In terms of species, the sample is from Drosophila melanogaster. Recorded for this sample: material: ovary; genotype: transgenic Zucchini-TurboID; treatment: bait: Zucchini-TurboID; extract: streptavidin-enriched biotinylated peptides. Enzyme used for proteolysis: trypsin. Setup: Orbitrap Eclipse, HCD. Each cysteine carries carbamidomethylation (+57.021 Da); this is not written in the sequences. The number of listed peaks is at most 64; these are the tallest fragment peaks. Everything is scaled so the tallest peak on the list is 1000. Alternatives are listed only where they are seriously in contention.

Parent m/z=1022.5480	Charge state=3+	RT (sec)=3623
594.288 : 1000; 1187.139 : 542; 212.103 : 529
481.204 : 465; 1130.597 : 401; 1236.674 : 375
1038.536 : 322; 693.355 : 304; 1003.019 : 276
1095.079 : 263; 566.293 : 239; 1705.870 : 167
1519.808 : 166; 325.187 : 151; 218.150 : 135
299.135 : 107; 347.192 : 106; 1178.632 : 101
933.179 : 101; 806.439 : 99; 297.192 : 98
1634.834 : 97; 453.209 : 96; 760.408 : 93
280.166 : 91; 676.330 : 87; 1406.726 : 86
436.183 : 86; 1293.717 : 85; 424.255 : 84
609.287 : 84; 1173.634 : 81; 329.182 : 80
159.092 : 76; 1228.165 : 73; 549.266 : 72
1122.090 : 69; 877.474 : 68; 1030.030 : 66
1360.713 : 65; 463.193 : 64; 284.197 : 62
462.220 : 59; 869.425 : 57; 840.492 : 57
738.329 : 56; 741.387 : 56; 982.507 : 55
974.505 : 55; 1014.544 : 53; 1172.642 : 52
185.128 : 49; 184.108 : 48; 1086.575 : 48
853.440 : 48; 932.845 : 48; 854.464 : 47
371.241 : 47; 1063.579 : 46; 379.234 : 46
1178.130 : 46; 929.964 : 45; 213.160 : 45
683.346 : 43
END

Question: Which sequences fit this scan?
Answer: (pyro)-QASPNIVIALAGNKADLSNIRVVEFDEAK (high, 99%)

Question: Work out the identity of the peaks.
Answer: b6 (594.288), y22(2+) (1187.139), internal PN (212.103), b5 (481.204), y21(2+) (1130.597), y23(2+) (1236.674), y19(2+) (1038.536), b7 (693.355), y18(2+) (1003.019), y20(2+) (1095.079), a6 (566.293), y15 (1705.870), y13 (1519.808), internal PNI (325.187), y2 (218.150), internal SPN (299.135), y3 (347.192), y22-17(2+) (1178.632), y26(3+) iso1 (933.179), b8 (806.439), y14 (1634.834), a5 (453.209), y13(2+) (760.408), b7-17 (676.330), y12 (1406.726), internal PNIV (424.255), y5 (609.287), y3-18 (329.182), y23-17(2+) (1228.165), y21-17(2+) (1122.090), b9 (877.474), y19-17(2+) (1030.030), b5-18 (463.193), internal VIA (284.197), y4 (462.220), y6 (738.329), y17(2+) (974.505), internal IA (185.128), internal PN-28 (184.108), y20-17(2+) (1086.575), y15(2+) (853.440), y26(3+) (932.845), y22-18(2+) (1178.130), internal IV (213.160)